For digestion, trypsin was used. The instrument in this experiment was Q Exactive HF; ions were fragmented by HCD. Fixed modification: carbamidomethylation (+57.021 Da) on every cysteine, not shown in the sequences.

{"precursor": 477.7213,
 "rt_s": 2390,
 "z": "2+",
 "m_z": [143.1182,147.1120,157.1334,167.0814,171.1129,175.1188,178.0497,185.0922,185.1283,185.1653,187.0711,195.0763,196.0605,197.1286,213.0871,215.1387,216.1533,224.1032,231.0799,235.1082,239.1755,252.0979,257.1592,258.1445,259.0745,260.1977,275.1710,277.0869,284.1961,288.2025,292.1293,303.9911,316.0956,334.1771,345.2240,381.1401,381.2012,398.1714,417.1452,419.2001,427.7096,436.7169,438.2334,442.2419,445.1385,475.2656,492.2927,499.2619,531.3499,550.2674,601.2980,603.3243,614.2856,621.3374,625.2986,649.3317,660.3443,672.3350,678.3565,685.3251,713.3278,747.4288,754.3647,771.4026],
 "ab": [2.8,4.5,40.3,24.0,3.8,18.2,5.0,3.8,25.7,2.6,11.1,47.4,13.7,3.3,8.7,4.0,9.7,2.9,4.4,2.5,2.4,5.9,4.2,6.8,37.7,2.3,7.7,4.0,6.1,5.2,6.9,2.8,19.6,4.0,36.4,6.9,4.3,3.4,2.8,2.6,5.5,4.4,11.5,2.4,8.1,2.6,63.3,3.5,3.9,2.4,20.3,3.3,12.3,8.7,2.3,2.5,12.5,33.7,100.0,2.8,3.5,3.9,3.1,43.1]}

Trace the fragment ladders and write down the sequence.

A neutral mass of 953.428 Da follows from the precursor at m/z 477.7213 with charge 2+.

y ions: C-terminus first, starting mass water plus a proton (19.018):
y1 175.1188: +156.1010 = R
y2 288.2025: +113.0837 = L/I
y3 345.2240: +57.0215 = G
y4 492.2927: +147.0687 = F
y5 621.3374: +129.0447 = E
y6 678.3565: +57.0191 = G
Taking the last y ion from MH+ leaves 276.08 = tentatively E + M(+15.99), order unknown

Result: [276.08]GEFGLR, incomplete where a mass is shown. Any L could be I.

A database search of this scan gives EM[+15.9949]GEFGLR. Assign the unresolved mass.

276.08 = EM[+15.9949] (calculated 276.078)
The peptide's calculated mass is 953.428 Da.

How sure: 99%
Labelled peaks: int GL-CO 143.12; int GL 171.11; y(1) 175.12; int GE 187.07; b(2)-CH4SO 213.09; b(2)-H2O 259.07; b(2) 277.09; y(2) 288.20; b(3)-H2O 316.10; y(3) 345.22; b(4)-H2O 445.14; y(4)-NH3 475.27; y(4) 492.29; y(5)-H2O 603.32; y(5) 621.34; y(6)-H2O 660.34; y(6) 678.36
Likely interfering peptide: RDVAGDASESALLK, 3+, precursor 477.92. Ions: y(1) 147.11; y(2) 260.20; b(4) 442.24; b(5) 499.26; y(5) 531.35; b(6) 614.29; b(7) 685.33; y(7) 747.43